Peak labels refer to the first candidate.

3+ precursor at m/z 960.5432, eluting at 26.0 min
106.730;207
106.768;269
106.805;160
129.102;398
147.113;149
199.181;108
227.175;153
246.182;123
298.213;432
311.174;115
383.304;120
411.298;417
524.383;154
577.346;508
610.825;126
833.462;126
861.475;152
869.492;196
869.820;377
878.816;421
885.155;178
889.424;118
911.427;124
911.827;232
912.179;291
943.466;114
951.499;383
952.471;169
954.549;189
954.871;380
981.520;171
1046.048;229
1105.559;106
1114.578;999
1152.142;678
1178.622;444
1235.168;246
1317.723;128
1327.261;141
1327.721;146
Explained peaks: y_1 +K at 147.11, y_2 +V at 246.18, y_5 +PPH at 577.35, y_11^2+ at 610.83, y_17^2+ at 981.52, y_18^2+ +E at 1046.05, y_19^2+ +H at 1114.58, y_20^2+ +K at 1178.62, y_21^2+ +L at 1235.17, y_22^3+ +L at 861.48, y_23^3+ +A at 885.16, b_2 +LL at 227.18, b_3 +A at 298.21, b_4 +L at 411.30, b_5 +L at 524.38, b_20^2+ at 1152.14, b_23^2+ +PPH at 1317.72, y_1-18 at 129.10, y_19-18^2+ at 1105.56, a_2 at 199.18, a_4 at 383.30, prec-18^3+ at 954.55, prec-17^3+ at 954.87
Sequence: LLALLKHELEIKEEATERGEPPHVK
Assignment confidence: probable, 90%
Monoisotopic mass: 2878.5916 Da; Matched intensity: 65%; Bond coverage: 11 of 24; Taxon: Methanococcus maripaludis; Precursor neutral mass: 2878.608 Da; Residues the ladder does not order: L9-E14, A15-E20, P21-H23

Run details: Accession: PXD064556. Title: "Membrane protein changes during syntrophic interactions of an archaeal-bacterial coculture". Species listed for the study: Nitratidesulfovibrio vulgaris str. Hildenborough and Methanococcus maripaludis S2. The sample: treatment: monoculture; material: whole cells; medium: CCMA medium, anaerobic, 37 °C; time: stationary phase. Protease for the digest: trypsin. The spectra come from Orbitrap Exploris 480, and fragmentation was by HCD.